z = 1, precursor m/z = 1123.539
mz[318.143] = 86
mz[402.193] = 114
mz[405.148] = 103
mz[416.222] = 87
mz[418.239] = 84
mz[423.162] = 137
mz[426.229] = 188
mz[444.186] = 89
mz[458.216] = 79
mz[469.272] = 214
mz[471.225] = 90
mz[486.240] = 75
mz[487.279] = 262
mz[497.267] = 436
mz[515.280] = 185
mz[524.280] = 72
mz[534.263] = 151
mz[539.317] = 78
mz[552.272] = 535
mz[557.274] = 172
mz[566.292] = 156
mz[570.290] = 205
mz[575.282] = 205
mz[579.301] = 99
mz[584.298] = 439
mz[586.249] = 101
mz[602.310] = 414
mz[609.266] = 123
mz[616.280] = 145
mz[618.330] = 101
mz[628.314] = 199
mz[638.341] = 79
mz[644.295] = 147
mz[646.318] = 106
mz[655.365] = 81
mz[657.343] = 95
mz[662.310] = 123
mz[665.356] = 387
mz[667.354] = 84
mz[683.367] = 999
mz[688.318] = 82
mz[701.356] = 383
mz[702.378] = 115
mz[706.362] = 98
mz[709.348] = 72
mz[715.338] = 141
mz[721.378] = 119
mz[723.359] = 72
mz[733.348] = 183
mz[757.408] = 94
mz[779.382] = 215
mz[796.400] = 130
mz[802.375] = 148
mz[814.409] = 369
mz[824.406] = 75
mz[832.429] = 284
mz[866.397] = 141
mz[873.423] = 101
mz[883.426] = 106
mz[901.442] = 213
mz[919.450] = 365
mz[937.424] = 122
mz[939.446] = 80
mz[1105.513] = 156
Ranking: {"SVASGISVMSW": 0.99}
Chemical formula: C49H78N12O16S
Calculated monoisotopic mass: 1122.5379 Da
Matched intensity: 48%
Cleavages seen: 9 of 10
Protein's organism: Homo sapiens
Fragment annotation:
423.162  y3
609.266  y5
779.382  y7
866.397  y8
937.424  y9
402.193  b5
515.280  b6
602.310  b7
701.356  b8
832.429  b9
919.450  b10
497.267  b6-H2O
584.298  b7-H2O
683.367  b8-H2O
814.409  b9-H2O
901.442  b10-H2O
487.279  a6
1105.513  precursor-H2O
318.143  SVM internal

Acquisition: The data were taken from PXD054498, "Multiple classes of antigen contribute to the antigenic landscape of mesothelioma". The sample was sourced from Homo sapiens. Recorded for this sample: material: pleural effusion cells; clinical group: epithelioid malignant pleural mesothelioma; extract: HLA class I peptides (W6/32 immunoprecipitation). Digestion: none; peptides measured without protease treatment. Instrument for these spectra: Bruker Daltonics timsTOF series.